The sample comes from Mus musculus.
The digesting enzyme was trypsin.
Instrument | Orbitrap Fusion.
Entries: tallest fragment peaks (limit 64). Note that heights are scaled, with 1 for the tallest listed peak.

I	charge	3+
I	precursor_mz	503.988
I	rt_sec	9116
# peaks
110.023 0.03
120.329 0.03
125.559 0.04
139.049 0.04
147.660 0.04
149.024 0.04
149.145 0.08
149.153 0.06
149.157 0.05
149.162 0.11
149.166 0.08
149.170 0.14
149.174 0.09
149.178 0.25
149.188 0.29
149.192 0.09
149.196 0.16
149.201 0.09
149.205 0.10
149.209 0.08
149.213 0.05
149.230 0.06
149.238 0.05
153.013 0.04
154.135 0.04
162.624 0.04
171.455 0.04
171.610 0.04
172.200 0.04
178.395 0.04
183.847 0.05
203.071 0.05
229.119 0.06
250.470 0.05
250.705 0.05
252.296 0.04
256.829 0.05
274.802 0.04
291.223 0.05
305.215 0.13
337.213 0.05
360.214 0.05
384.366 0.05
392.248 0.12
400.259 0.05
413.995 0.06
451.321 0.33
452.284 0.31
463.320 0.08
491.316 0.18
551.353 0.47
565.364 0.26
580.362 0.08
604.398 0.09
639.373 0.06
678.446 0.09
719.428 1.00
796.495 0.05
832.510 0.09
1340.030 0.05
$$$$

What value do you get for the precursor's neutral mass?
In daltons, 1508.942, from (m/z − 1.00728) × 3.

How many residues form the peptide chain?
8 residues in total.

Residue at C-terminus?
Lysine (K)

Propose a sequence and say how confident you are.
[TMTpro]-SVIDIINK[TMTpro]
Conf.: very high, 99%
Not ruled out: none

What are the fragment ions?
internal ID 229.119, intact tag 305.215, b1 392.248, y1 451.321, a2 463.320, b2 491.316, y2 565.364, b3 604.398, y3 678.446, b4 719.428, b5 832.510

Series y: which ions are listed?
y1, y2 and y3.

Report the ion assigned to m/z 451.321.
m/z: 451.321 | Ion: y1 | Description: the last residue (K), charge 1+